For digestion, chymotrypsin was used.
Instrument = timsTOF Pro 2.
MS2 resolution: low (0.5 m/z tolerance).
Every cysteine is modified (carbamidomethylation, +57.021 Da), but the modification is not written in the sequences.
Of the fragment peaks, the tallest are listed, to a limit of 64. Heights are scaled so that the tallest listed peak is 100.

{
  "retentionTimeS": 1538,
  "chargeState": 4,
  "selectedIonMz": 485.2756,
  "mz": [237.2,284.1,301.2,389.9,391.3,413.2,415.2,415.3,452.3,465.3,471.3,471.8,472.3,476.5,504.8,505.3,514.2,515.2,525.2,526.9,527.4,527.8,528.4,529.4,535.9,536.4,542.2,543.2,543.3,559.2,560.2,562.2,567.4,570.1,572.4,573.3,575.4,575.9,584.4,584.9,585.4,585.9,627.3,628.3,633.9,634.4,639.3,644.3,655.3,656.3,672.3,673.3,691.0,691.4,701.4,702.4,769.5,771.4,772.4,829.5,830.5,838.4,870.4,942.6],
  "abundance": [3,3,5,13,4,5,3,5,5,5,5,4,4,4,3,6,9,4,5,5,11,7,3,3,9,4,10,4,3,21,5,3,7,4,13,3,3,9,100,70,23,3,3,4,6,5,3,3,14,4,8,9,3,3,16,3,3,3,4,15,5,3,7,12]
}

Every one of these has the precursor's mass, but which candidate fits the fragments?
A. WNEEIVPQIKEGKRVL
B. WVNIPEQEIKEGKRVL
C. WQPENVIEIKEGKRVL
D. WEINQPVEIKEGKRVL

WNEEIVPQIKEGKRVL, candidate A.

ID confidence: almost certain, 99%
Ions assigned:
584.4,y10²⁺
559.2,b4
701.4,y6
829.5,y7
655.3,b5-NH3
572.4,y5
389.9,y10³⁺
942.6,y8
542.2,b4-NH3
535.9,y9²⁺
672.3,b5
633.9,y11²⁺
413.2,b3-NH3
301.2,b2
560.2,b4 M+1
830.5,y7 M+1
543.2,b4-NH3 M+1
656.3,b5-NH3 M+1
471.8,y8²⁺
284.1,b2-NH3
702.4,y6 M+1
573.3,y5 M+1
771.4,b6